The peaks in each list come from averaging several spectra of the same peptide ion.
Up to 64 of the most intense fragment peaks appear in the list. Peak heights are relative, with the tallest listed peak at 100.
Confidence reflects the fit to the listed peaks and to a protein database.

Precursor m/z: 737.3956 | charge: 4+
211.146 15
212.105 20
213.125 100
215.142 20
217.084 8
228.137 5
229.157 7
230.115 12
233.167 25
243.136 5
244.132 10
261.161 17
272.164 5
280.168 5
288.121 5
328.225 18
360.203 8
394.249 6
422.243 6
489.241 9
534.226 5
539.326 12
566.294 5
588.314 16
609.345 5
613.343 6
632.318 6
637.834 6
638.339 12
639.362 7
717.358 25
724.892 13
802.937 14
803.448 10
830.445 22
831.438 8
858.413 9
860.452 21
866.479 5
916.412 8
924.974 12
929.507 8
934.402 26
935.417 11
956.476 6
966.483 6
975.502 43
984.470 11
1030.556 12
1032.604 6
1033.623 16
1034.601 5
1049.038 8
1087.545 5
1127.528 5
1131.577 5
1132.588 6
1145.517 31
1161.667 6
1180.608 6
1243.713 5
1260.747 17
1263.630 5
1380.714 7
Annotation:
360.203: y3+ +ANR
489.241: y4+ +E
588.314: y5+ +V
717.358: y6+ +E
830.445: y7+ +I
929.507: y8+ +V
1030.556: y9+ +T
831.438: y7+ isotope
Peptide: K(hib)VGMTRIFTEDGVSIPVTVIEVEANR
ID confidence: good, 90%
Modifications: hydroxyisobutyrylation on K1; Calculated monoisotopic mass: 2945.5532 Da; Backbone bonds with an ion: 7 of 25; Source protein: Large ribosomal subunit protein uL3 (rplC, P60438); Location: 8-33; Species: Escherichia coli

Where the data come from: The sample was prepared from Escherichia coli. Fragmentation: HCD.